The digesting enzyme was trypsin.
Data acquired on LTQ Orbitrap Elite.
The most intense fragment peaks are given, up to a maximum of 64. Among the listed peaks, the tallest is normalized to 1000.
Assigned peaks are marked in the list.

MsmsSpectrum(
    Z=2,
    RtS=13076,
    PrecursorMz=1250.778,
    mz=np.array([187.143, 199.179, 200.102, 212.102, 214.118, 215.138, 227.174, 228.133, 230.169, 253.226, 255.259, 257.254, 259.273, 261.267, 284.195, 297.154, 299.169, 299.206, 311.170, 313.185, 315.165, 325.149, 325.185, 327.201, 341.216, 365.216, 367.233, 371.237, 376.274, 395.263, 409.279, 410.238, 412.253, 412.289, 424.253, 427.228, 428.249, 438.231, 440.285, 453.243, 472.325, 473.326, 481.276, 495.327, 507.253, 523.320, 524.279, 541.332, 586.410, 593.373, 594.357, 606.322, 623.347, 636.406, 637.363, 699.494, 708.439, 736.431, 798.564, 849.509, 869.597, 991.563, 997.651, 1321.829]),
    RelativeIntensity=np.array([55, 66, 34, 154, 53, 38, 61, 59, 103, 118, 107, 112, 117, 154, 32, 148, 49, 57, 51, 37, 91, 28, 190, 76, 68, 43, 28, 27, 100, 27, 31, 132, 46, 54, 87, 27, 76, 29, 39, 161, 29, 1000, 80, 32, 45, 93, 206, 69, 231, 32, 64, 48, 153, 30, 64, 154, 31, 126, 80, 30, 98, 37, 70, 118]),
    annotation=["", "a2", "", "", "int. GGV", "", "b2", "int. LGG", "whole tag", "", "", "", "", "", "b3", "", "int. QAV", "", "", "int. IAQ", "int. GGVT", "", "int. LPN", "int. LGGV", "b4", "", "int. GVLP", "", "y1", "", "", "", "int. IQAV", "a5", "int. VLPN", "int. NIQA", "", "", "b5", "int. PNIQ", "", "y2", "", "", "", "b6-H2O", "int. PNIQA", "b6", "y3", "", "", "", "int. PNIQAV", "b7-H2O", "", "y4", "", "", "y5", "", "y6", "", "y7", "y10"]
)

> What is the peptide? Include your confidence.
LLGGVTIAQGGVLPNIQAVLLPK(+229.16)
How sure: 0.99